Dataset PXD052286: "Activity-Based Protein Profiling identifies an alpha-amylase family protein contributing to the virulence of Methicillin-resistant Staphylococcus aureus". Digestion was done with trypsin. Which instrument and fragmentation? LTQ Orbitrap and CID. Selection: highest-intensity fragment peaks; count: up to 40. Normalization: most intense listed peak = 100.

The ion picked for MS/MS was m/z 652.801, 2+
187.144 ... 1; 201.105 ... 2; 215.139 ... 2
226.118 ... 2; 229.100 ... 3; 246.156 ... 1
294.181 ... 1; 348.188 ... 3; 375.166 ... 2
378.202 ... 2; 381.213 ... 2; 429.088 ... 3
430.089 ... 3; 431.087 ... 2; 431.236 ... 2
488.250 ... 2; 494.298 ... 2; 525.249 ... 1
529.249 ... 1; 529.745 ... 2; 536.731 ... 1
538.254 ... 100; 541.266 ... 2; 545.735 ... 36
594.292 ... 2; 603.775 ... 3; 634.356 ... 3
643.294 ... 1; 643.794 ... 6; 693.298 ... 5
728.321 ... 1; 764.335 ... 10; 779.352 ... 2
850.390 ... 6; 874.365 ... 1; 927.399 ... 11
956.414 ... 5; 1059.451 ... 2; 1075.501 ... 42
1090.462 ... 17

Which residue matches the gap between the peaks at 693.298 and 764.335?
The separation is 71.037, consistent with alanine (A) at residue mass 71.037.

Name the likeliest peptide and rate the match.
TIYYAM[+15.9949]N[+0.9840]GQAR
Confidence in the match: 99%
Runners-up: none found

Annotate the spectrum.
246.156	y2
431.236	y4
693.298	y6
764.335	y7
927.399	y8
1090.462	y9
545.735	y9²⁺
215.139	b2
378.202	b3
541.266	b4
874.365	b7
1059.451	b9
594.292	b5-H2O
187.144	a2
643.794	prec-H2O²⁺

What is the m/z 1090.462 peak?
The peak at m/z 1090.462 comes from y9, that is, the last 9 residues (YYAMNGQAR), charge 1+.

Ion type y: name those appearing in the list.
y2, y4, y6, y7, y8 and y9.

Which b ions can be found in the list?
b2, b3, b4, b7 and b9.

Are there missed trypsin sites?
No missed sites.